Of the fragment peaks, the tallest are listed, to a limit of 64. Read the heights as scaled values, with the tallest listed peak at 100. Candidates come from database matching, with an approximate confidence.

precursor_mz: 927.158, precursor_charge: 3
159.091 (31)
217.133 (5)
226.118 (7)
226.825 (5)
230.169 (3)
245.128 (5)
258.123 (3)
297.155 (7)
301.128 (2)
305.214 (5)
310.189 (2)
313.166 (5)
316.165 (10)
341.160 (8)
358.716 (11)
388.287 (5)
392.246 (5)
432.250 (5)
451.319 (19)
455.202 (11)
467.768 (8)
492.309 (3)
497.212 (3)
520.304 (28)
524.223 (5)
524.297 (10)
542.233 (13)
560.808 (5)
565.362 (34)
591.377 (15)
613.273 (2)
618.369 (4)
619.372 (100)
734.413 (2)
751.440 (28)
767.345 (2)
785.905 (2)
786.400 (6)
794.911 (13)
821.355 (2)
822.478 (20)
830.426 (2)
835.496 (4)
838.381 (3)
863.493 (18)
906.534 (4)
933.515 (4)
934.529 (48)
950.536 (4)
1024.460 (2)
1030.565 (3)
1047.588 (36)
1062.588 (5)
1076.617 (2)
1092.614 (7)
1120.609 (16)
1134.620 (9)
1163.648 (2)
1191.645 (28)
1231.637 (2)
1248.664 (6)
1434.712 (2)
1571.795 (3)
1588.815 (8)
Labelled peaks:
m/z 159.091: Imm-W
m/z 217.133: int. PF-CO
m/z 226.118: int. PQ
m/z 245.128: int. PF
m/z 258.123: int. AW
m/z 297.155: int. PQA
m/z 301.128: int. WN
m/z 305.214: tag ion
m/z 316.165: int. PFA
m/z 341.160: int. PGW
m/z 392.246: b1
m/z 451.319: y1
m/z 455.202: int. PGWN
m/z 492.309: a2
m/z 520.304: b2
m/z 524.297: y6 2+
m/z 542.233: int. PGWNS
m/z 565.362: y2
m/z 591.377: a3
m/z 619.372: b3
m/z 734.413: y3-NH3
m/z 751.440: y3
m/z 785.905: y11-H2O 2+
m/z 786.400: y11-NH3 2+
m/z 794.911: y11 2+
m/z 822.478: y4
m/z 830.426: y12 2+
m/z 835.496: a5
m/z 863.493: b5
m/z 906.534: a6
m/z 933.515: y5-NH3
m/z 934.529: b6
m/z 950.536: y5
m/z 1030.565: y6-NH3
m/z 1047.588: y6
m/z 1092.614: a7
m/z 1120.609: b7
m/z 1134.620: y7
m/z 1163.648: a8
m/z 1191.645: b8
m/z 1231.637: y8-NH3
m/z 1248.664: y8
m/z 1571.795: y11-NH3
m/z 1588.815: y11
Peptide call: (+304.21)-SQVPFAWAPGWNSPQAWNK(+304.21) [high]
Formula: C119[13C]14H189N29[15N]4O32
Matched intensity: 88%
Bonds covered: 15 of 18
Stretches of unproven order: P4-F5, P9-W11

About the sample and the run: Peptides were produced with trypsin as the protease. Recorded on Orbitrap Fusion Lumos.